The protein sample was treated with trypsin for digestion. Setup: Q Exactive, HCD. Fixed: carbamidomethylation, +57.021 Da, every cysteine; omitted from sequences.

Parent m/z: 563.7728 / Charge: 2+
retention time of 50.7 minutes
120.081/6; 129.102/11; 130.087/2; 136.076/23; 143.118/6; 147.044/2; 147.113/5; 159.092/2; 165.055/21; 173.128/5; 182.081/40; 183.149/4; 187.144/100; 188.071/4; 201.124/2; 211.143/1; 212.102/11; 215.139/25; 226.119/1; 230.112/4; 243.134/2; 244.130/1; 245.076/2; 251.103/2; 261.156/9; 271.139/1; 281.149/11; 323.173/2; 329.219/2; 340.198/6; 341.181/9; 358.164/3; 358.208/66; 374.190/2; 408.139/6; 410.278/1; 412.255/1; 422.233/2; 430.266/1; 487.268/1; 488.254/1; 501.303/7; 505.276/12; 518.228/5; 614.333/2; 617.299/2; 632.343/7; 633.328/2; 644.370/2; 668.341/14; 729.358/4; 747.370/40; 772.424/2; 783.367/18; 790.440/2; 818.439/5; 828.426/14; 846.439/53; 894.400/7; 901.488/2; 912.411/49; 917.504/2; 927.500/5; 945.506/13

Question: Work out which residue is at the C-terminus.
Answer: It is lysine (K).

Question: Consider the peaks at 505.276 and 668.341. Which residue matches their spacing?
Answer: The spacing comes out at 163.065. That corresponds to tyrosine (Y), residue mass 163.063.

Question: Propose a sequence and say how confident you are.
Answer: TLEDYFPNK
Match confidence: 99%
Runners-up: none found

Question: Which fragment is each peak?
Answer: a2 = 187.14, y3 = 358.21, y7 = 912.41, b2 = 215.14, immonium Y = 136.08, y6 = 783.37, y5 = 668.34, y4 = 505.28, y1-H2O = 129.10, internal PN = 212.10, y3-NH3 = 341.18, y2 = 261.16, y7-H2O = 894.40, immonium F = 120.08, y3-H2O = 340.20, internal EDY = 408.14, y1 = 147.11, internal LE = 243.13, internal ED = 245.08, y1-NH3 = 130.09, y4-NH3 = 488.25, y2-NH3 = 244.13, y4-H2O = 487.27

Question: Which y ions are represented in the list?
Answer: y1, y2, y3, y4, y5, y6 and y7.

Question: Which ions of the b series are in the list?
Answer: b2.

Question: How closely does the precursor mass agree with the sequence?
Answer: The deviation from the calculated m/z of 563.7744 is -2.8 ppm.